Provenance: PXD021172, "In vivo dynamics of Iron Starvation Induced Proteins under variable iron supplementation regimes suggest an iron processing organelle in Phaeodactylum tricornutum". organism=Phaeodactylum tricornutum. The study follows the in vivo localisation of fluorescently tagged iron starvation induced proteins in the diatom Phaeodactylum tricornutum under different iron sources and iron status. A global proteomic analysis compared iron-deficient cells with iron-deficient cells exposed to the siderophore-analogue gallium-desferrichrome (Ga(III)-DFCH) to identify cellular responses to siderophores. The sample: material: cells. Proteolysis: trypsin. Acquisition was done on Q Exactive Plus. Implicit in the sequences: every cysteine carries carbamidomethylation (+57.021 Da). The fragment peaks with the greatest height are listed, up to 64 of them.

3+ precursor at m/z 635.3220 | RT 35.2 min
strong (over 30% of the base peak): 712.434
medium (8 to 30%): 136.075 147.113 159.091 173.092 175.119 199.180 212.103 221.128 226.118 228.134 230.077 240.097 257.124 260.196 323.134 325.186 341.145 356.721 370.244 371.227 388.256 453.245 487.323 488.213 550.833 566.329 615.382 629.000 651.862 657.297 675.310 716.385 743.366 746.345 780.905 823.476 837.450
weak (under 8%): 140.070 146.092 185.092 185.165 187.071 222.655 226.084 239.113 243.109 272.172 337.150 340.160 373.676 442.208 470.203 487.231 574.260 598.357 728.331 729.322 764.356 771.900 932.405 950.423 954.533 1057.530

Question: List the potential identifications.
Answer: QQTFSTAADNQPQVQIK, 99%

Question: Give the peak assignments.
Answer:
- 147.113: y(1)
- 173.092: TA internal
- 187.071: AD internal
- 226.118: QP internal
- 228.134: QV internal
- 230.077: DN internal
- 239.113: b(2)-H2O
- 240.097: b(2)-NH3
- 243.109: NQ internal
- 257.124: b(2)
- 260.196: y(2)
- 325.186: PQV internal
- 340.160: b(3)-H2O
- 341.145: b(3)-NH3
- 356.721: y(6)++
- 370.244: y(3)-H2O
- 371.227: y(3)-NH3
- 388.256: y(3)
- 453.245: QPQV internal
- 487.231: b(4)-H2O
- 487.323: y(4)
- 488.213: b(4)-NH3
- 566.329: PQVQI internal
- 574.260: b(5)-H2O
- 598.357: y(5)-NH3
- 615.382: y(5)
- 675.310: b(6)-H2O
- 712.434: y(6)
- 746.345: b(7)-H2O
- 764.356: b(7)
- 932.405: b(9)-H2O
- 950.423: b(9)
- 954.533: y(8)

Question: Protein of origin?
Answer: Molecular chaperone DnaK (PTTT1_LOCUS3338, A0A8J9T522), residues 102 to 118.

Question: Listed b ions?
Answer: b2, b7 and b9.

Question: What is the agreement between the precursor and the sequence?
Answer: With a calculated m/z of 635.3218, the error comes to +0.3 ppm.

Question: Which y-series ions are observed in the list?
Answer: y1, y2, y3, y4, y5, y6 and y8.